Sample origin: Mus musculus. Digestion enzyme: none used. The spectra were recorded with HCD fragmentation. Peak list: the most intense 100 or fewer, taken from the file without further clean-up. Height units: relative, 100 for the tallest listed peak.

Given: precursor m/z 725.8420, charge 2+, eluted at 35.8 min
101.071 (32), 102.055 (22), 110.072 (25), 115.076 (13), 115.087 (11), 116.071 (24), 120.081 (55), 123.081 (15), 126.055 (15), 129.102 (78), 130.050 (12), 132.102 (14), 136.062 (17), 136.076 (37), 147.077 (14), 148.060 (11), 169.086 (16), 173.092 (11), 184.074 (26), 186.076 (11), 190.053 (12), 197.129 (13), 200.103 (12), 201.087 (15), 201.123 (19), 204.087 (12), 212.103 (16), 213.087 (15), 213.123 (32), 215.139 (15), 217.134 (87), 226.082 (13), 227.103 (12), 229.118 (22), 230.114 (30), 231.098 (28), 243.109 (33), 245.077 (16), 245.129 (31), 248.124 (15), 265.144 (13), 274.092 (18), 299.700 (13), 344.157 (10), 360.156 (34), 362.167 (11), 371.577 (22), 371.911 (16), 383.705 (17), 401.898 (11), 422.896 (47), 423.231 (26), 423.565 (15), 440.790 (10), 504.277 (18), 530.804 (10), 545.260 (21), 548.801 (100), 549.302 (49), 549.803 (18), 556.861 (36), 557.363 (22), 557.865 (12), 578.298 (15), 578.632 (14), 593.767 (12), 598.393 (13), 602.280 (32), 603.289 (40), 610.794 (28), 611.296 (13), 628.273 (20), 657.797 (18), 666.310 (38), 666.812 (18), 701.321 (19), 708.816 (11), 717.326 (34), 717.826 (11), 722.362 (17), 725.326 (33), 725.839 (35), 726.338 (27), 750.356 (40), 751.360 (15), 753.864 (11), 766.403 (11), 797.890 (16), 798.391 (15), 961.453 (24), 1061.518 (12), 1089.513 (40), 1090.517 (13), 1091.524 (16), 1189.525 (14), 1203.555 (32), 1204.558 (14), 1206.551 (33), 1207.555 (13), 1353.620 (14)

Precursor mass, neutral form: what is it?
The expression (m/z − 1.00728) × 2 evaluates to 1449.669 Da.

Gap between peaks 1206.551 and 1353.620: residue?
The step is 147.069; phenylalanine (F) has residue mass 147.068 and matches it.

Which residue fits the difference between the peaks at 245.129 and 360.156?
The residue matching the gap of 115.027 is aspartate (D), residue mass 115.027.

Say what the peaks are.
y2 248.124; y3 362.167; y6 701.321; y9 1091.524; y10 1206.551; y11 1353.620; b2 245.129; b3 360.156; b5 603.289; b6 750.356; b8 961.453; b9 1089.513; b9²⁺ 545.260; b10 1203.555; b10²⁺ 602.280; b11²⁺ 666.310; y1-H2O 102.055; y2-H2O 230.114; y2-NH3 231.098; y3-H2O 344.157; y10-NH3 1189.525; b10-NH3²⁺ 593.767; b11-NH3²⁺ 657.797; a2 217.134; a6 722.362; a9 1061.518; prec-NH3²⁺ 717.326; prec²⁺ 725.839; immonium Q 101.071; immonium F 120.081; b11²⁺ isotope 666.812; prec-NH3²⁺ isotope 717.826; prec²⁺ isotope 726.338; b6 isotope 751.360; b9 isotope 1090.517; b10 isotope 1204.558; y10 isotope 1207.555

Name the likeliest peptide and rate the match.
PFDSRFPNQNQT (99%)

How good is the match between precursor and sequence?
Theoretical m/z = 725.8391, thus error = +4.0 ppm.